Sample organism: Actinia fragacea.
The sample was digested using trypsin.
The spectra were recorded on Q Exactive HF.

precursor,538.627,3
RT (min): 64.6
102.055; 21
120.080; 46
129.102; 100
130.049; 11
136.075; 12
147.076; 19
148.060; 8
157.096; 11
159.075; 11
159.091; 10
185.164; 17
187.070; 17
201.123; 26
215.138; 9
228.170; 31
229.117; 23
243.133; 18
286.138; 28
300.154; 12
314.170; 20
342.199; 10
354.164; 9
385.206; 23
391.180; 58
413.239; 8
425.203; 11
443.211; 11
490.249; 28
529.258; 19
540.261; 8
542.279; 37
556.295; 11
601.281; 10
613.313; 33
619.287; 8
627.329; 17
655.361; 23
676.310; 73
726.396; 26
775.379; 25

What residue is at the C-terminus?
That is glutamate (E).

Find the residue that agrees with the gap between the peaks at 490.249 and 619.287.
They sit 129.038 apart, and that matches glutamate (E) (residue mass 129.043).

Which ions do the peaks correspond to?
[(102.055, "imm E"), (129.102, "internal-VG-CO"), (130.049, "y(1)-H2O"), (148.060, "y(1)"), (157.096, "internal-VG"), (159.075, "internal-GE-CO"), (187.070, "internal-GE"), (201.123, "a(2)"), (215.138, "internal-EI-CO"), (228.170, "internal-VK"), (229.117, "b(2)"), (243.133, "internal-EI"), (286.138, "internal-VGE"), (314.170, "internal-IEA"), (342.199, "b(3)"), (385.206, "internal-EAIA"), (391.180, "y(3)"), (443.211, "internal-EIEA"), (490.249, "y(4)"), (542.279, "b(5)"), (601.281, "y(5)-H2O"), (619.287, "y(5)"), (655.361, "b(6)"), (676.310, "y(6)"), (726.396, "b(7)"), (775.379, "y(7)")]

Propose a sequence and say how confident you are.
VEIEAIAIVGEVKDE, probability 0.99

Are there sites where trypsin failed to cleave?
1, after K13.

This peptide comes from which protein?
2-iminobutanoate/2-iminopropanoate deaminase-like isoform X2 (LOC116288938, A0A6P8HGF7, Actinia tenebrosa), residues 129 to 143.